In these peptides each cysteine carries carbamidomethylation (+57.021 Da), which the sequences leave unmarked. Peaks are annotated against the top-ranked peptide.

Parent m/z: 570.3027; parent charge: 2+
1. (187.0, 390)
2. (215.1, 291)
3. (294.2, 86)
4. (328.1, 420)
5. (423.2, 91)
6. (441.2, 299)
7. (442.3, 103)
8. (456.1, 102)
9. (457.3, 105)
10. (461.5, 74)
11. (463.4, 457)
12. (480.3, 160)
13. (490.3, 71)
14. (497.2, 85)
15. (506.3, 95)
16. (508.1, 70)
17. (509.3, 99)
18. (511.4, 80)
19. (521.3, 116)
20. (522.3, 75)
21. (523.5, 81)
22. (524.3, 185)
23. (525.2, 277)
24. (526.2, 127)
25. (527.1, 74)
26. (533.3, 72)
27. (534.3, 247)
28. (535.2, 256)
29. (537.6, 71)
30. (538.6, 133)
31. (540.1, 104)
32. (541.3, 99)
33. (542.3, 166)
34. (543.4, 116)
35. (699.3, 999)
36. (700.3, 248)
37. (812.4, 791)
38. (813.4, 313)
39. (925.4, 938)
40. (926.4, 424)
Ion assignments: {"294.2": "y2 +FK", "699.3": "y5 +EEF", "812.4": "y6 +L", "925.4": "y7 +L", "463.4": "y7^2", "215.1": "b2 +DV", "328.1": "b3 +L", "187.0": "a2", "542.3": "a5", "423.2": "b4-H2O or y3-H2O", "441.2": "y3 or b4", "700.3": "y5 13C", "813.4": "y6 13C", "926.4": "y7 13C"}
Match: DVLLEEFFK [confident, 99%]
Modifications: none; Calculated mass: 1138.5910 Da; Precursor error: -0.2 ppm; Bonds covered: 4 of 8; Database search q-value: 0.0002; Precursor neutral mass: 1138.591 Da; Residues whose order the peaks leave open: D1-V2, E5-F7, F8-K9

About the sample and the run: Taxonomy: Trypanosoma cruzi Dm28c. Peptides were produced with trypsin as the protease. The instrument in this experiment was LTQ Orbitrap XL ETD. Fragment m/z values are accurate only to about 0.5.